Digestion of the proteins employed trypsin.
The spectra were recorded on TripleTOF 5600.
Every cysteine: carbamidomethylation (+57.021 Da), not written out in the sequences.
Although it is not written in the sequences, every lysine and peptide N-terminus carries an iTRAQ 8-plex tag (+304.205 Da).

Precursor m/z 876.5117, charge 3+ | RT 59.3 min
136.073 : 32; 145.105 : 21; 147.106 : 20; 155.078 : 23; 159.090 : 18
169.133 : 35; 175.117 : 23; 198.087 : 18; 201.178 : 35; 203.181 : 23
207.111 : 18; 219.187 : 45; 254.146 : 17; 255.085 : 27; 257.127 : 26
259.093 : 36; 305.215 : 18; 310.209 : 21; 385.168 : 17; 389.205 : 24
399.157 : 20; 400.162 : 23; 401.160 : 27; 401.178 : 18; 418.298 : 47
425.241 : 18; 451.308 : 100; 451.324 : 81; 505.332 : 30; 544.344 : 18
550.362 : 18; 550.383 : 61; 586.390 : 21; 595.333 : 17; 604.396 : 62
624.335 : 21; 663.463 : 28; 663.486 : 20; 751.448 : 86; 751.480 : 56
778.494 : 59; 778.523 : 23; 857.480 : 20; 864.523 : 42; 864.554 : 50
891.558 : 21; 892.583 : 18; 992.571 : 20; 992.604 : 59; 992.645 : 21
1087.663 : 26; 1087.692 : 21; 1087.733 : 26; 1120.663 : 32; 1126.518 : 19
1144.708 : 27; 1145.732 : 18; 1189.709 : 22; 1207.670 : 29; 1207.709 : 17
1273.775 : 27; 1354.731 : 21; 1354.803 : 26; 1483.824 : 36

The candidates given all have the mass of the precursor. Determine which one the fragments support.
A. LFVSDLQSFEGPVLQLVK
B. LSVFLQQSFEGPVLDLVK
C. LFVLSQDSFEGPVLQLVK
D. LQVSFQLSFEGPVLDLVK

B
Matching the b and y ions to the spectrum gives 5 for A, 17 for B, 6 for C and 12 for D.

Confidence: secure, 99%
Peak identities:
y1: 451.324
b3: 604.396
y2: 550.383
y4: 778.494
b6: 992.604
b4: 751.480
b5: 864.554
b1: 418.298
b10: 1483.824
b7: 1120.663
b2: 505.332
y3: 663.463
y8: 1144.708
y9: 1273.775
b8-H2O: 1189.709
y7: 1087.692
b3-H2O: 586.390
y7^2+: 544.344
intact tag: 305.215
int(PVLD): 425.241
b8: 1207.709